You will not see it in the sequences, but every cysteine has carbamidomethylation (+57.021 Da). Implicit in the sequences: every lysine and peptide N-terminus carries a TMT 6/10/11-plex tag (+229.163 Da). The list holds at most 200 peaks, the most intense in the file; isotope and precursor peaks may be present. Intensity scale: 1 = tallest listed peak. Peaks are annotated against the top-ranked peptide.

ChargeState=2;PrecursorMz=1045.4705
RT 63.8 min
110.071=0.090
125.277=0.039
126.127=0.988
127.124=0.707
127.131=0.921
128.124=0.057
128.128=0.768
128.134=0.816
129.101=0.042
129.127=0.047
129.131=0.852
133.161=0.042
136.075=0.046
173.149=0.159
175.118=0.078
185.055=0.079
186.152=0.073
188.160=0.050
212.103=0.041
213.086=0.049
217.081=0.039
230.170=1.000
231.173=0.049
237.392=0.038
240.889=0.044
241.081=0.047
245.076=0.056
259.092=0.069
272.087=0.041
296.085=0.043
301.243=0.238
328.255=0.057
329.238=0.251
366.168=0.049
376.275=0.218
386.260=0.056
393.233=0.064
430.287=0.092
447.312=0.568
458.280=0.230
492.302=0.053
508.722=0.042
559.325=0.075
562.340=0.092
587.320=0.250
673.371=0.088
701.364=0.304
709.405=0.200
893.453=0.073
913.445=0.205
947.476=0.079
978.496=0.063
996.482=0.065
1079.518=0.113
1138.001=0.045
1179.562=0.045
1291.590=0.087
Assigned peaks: y1 +K = 376.275, y2 +A = 447.312, y3 +D = 562.340, y4 +F = 709.405, b1 +V = 329.238, b2 +E = 458.280, b3 +E = 587.320, b4 +N = 701.364, b6 +PD = 913.445, y6-H3PO4 = 893.453, y8-H3PO4 = 1079.518, y10-H3PO4 = 1291.590, a1 = 301.243, a2 = 430.287, a3 = 559.325, a4 = 673.371, p-H3PO4^2+ = 996.482, int. NP = 212.103, int. PD = 213.086, int. EE-H2O = 241.081, int. EE = 259.092, tag ion = 230.170, reporter = 126.127, reporter = 127.124, reporter = 127.131, reporter = 128.124, reporter = 128.128, reporter = 128.134, reporter = 129.127, reporter = 129.131, tag ion iso1 = 231.173
Likeliest peptide: VEENPDADS(+79.97)DFDAK
Probability: 99%
Other candidates: none in contention
Formula: C80[13C]8H135N18[15N]2O36P
Calculated mass: 2088.9295 Da
Mass error: -1.4 ppm
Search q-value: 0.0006
Protein's organism: Homo sapiens

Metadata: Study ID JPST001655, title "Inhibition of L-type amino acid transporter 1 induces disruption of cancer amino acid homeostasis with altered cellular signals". The sample derives from Homo sapiens. Phosphoproteomics of three human biliary tract cancer cell lines treated briefly with the LAT1 inhibitor JPH203 versus untreated controls. Cells were treated for 15 or 30 minutes to find immediate phosphorylation signaling changes. Sample details: material: biliary tract cancer cells; strain: KKU-100; time: 15 min; extract: Fe(III)-IMAC phosphopeptide enrichment. The enzyme used for digestion was trypsin. These spectra were measured on Q Exactive.